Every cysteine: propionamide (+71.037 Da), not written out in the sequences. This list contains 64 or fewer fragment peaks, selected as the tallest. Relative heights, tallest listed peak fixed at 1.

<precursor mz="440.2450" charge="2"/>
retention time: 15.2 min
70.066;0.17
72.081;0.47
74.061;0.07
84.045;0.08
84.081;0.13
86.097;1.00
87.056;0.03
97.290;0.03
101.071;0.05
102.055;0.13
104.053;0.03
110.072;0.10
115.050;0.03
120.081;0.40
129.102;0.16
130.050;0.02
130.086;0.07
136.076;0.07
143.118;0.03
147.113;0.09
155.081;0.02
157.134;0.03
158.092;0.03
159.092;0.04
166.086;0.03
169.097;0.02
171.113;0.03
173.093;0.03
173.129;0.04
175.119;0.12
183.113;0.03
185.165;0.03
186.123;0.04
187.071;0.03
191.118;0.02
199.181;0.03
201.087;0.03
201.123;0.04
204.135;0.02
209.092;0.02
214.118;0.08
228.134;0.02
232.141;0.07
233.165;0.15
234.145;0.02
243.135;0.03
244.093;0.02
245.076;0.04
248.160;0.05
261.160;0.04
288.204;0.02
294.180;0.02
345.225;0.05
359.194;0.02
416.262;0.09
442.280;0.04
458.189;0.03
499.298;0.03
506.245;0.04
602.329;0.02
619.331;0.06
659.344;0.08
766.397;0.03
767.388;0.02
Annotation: 74.061 imm. T, 84.045 imm. E-H2O, 84.081 imm. K-NH3, 86.097 imm. L/I, 102.055 imm. E, 120.081 imm. F, 129.102 y1-H2O, 130.086 y1-NH3, 147.113 y1, 233.165 a2, 248.160 y2, 261.160 b2, 359.194 y3-H2O, 506.245 y4, 619.331 y5, 766.397 y6
Leading candidate: LFLEETK
Assignment confidence: 99%
PTMs: none | Calculated monoisotopic mass: 878.4749 Da | Precursor error: +0.6 ppm | Explained intensity: 51% | Bonds covered: 5 of 6 | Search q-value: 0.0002 | Protein match: Apolipoprotein B-100 (APOB, P04114) | Location: 2468-2474 | Measured neutral mass: 878.475 Da | Order not shown by the fragments: none
Further peaks fit a co-eluting peptide: VNVDEVGGEALGR, 3+, precursor 438.89. Ions: 175.119 y1, 214.118 b2, 232.141 y2, 345.225 y3, 416.262 y4, 602.329 y6, 659.344 y7

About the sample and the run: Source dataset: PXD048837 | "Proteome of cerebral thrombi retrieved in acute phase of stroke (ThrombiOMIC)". The sample analysed here came from Homo sapiens. Enzyme used for proteolysis: trypsin. The instrument in this experiment was Q Exactive; ions were fragmented by HCD.